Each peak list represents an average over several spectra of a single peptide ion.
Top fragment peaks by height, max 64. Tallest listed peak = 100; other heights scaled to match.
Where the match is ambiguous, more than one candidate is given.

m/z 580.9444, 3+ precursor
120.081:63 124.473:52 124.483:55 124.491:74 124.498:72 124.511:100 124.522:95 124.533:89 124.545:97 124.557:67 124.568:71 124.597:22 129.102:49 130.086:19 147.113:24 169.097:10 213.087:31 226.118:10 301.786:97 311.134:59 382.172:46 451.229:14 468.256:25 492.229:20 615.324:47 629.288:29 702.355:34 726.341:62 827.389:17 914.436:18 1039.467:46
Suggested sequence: KPAGNFSPDTPHESEK
Match confidence: near certain
Alternative assignments: -
Chemical formula: C75H113N21O27
Calculated mass: 1739.8115 Da
Matched intensity: 32%
Source protein: Uncharacterized protein YfhG (yfhG, P0AD44)
Protein's organism: Escherichia coli
Residues the ladder does not order: K1-N5, P8-D9, E13-E15
Annotated peaks:
* 147.113 = y1
* 492.229 = y4
* 629.288 = y5
* 726.341 = y6
* 827.389 = y7
* 1039.467 = y9
* 468.256 = b5
* 615.324 = b6
* 702.355 = b7
* 914.436 = b9
* 129.102 = y1-H2O
* 130.086 = y1-NH3
* 169.097 = b4-NH3^2+
* 451.229 = b5-NH3
* 226.118 = b5-NH3^2+
* 120.081 = Imm-F

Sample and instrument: Source organism: Escherichia coli. The fragmentation method was HCD.